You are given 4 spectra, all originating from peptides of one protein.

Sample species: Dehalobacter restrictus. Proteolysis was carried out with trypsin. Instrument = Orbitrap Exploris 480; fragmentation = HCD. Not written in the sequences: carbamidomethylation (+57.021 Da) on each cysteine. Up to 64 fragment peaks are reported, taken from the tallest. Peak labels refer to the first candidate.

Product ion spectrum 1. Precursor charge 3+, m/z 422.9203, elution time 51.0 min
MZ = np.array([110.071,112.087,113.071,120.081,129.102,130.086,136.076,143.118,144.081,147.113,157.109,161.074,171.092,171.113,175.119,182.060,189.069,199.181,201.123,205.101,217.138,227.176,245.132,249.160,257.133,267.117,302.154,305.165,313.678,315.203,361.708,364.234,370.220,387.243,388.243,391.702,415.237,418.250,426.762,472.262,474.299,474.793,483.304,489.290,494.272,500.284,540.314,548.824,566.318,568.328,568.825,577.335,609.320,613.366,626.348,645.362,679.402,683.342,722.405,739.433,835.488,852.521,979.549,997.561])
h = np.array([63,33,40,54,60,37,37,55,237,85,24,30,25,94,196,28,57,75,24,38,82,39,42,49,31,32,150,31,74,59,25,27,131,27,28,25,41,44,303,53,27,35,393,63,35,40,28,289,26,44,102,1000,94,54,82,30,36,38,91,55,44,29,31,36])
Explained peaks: 175.119 (y(1) +R), 388.243 (y(3) +GR), 489.290 (y(4) +T), 626.348 (y(5) +H), 313.678 (y(5)^2), 739.433 (y(6) +L), 370.220 (y(6)^2), 852.521 (y(7) +I), 426.762 (y(7)^2), 483.304 (y(8)^2 +I), 548.824 (y(9)^2 +M), 577.335 (y(10)^2 +G), 171.113 (b(2) +LG), 302.154 (b(3) +M), 415.237 (b(4) +I), 157.109 (y(1)-H2O), 472.262 (y(4)-NH3), 609.320 (y(5)-NH3), 305.165 (y(5)-NH3^2), 722.405 (y(6)-NH3), 361.708 (y(6)-NH3^2), 835.488 (y(7)-NH3), 418.250 (y(7)-NH3^2), 474.299 (y(8)-H2O^2), 474.793 (y(8)-NH3^2), 540.314 (y(9)-NH3^2), 568.328 (y(10)-H2O^2), 568.825 (y(10)-NH3^2), 143.118 (a(2)), 387.243 (a(4)), 161.074 (internal GM-CO), 189.069 (internal GM), 199.181 (internal II-CO), 217.138 (internal MI-CO), 227.176 (internal II), 245.132 (internal MI), 364.234 (internal ILH), 110.071 (imm(H)), 112.087 (imm(R-NH3))
Best hit: LGMIILHTGRR
How sure: 99%
Competing matches: none

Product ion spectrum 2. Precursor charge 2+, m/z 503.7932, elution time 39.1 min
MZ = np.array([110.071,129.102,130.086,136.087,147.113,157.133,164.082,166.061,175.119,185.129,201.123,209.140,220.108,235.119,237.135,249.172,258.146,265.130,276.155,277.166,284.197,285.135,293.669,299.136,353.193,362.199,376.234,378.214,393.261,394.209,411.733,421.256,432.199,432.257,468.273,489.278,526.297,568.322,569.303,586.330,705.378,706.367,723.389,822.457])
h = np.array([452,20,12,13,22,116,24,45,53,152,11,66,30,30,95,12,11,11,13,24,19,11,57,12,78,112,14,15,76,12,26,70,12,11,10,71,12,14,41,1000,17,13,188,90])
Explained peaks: 175.119 (y(1) +R), 432.257 (y(4) +GSI), 489.278 (y(5) +G), 586.330 (y(6) +P), 293.669 (y(6)^2), 723.389 (y(7) +H), 362.199 (y(7)^2), 822.457 (y(8) +V), 411.733 (y(8)^2), 468.273 (y(9)^2 +I), 185.129 (b(2) +AI), 284.197 (b(3) +V), 421.256 (b(4) +H), 568.322 (y(6)-H2O), 569.303 (y(6)-NH3), 705.378 (y(7)-H2O), 706.367 (y(7)-NH3), 353.193 (y(7)-H2O^2), 157.133 (a(2)), 393.261 (a(4)), 201.123 (internal SI), 209.140 (internal VH-CO), 235.119 (internal HP), 237.135 (internal VH), 258.146 (internal GSI), 299.136 (internal PGGS), 110.071 (imm(H))
Best hit: AIVHPGGSIR
How sure: 99%
Competing matches: none

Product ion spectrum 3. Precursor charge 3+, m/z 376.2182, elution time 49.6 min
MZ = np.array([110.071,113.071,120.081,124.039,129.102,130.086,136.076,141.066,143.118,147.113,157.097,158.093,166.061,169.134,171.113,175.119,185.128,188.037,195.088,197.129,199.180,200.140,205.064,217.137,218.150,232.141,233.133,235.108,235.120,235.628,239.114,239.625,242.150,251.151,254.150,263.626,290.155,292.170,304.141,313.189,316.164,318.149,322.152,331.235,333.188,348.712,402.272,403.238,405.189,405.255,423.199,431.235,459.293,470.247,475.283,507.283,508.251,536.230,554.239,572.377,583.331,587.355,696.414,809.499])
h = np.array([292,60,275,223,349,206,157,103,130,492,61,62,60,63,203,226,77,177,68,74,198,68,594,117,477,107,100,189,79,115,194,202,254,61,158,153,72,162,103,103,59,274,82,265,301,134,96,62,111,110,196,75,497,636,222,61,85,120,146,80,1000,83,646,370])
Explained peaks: 175.119 (y(1) +R), 232.141 (y(2) +G), 333.188 (y(3) +T), 470.247 (y(4) +H), 235.628 (y(4)^2), 583.331 (y(5) +L), 292.170 (y(5)^2), 696.414 (y(6) +I), 348.712 (y(6)^2), 809.499 (y(7) +I), 405.255 (y(7)^2), 507.283 (y(9)^2 +GM[Oxidation]), 171.113 (b(2) +LG), 318.149 (b(3) +M[Oxidation]), 431.235 (b(4) +I), 158.093 (y(1)-NH3), 316.164 (y(3)-NH3), 475.283 (y(9)-CH4SO^2), 254.150 (b(3)-CH4SO), 143.118 (a(2)), 290.155 (a(3)), 403.238 (a(4)), 205.064 (internal GM[Oxidation]), 239.114 (internal HT), 251.151 (internal LH), 110.071 (imm(H))
Best hit: LGM[Oxidation]IILHTGR
How sure: 99%
Competing matches: none

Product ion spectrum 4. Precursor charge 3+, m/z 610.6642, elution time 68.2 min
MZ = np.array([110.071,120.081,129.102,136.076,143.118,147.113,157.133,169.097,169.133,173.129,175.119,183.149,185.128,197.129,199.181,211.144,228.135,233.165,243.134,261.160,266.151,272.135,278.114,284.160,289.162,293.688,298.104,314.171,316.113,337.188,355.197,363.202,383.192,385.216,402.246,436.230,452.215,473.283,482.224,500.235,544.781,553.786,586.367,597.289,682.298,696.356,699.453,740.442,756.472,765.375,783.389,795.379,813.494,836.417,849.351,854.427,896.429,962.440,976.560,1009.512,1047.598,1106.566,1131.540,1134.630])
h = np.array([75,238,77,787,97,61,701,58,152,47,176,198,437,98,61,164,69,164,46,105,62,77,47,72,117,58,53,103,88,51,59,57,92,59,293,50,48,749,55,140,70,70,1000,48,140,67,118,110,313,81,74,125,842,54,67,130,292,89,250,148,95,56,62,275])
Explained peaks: 175.119 (y(1) +R), 289.162 (y(2) +N), 402.246 (y(3) +L), 473.283 (y(4) +A), 586.367 (y(5) +I), 293.688 (y(5)^2), 699.453 (y(6) +I), 756.472 (y(7) +G), 813.494 (y(8) +G), 976.560 (y(9) +Y), 1047.598 (y(10) +A), 1134.630 (y(11) +S), 185.128 (b(2) +AL), 314.171 (b(3) +E), 500.235 (b(5) +AD), 597.289 (b(6) +P), 696.356 (b(7) +V), 783.389 (b(8) +S), 854.427 (b(9) +A), 1131.540 (b(12) +YGG), 272.135 (y(2)-NH3), 385.216 (y(3)-NH3), 482.224 (b(5)-H2O), 765.375 (b(8)-H2O), 836.417 (b(9)-H2O), 157.133 (a(2)), 169.133 (internal PV-CO), 197.129 (internal PV), 228.135 (internal LN), 243.134 (internal LE), 266.151 (internal PVS-H2O), 278.114 (internal YGG), 284.160 (internal PVS), 298.104 (internal EAD-H2O), 316.113 (internal EAD), 355.197 (internal PVSA), 383.192 (internal ADPV), 136.076 (imm(Y))
Best hit: ALEADPVSAYGGIIALNR
How sure: 99%
Competing matches: none
Looks chimeric with: IPLTIMDFNR (2+, m/z 610.33): 211.144 (b(2)), 436.230 (y(3)), 682.298 (y(5)), 795.379 (y(6)), 896.429 (y(7)), 1009.512 (y(8)), 1106.566 (y(9))

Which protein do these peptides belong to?
Bifunctional purine biosynthesis protein PurH (purH, A0A857DFQ9).

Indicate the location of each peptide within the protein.
ALEADPVSAYGGIIALNR (295-312), AIVHPGGSIR (480-489), LGMIILHTGR (500-509), LGMIILHTGRR (500-510).

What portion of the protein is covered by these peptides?
Residues covered: 39; residues in the protein: 514; coverage: 8%.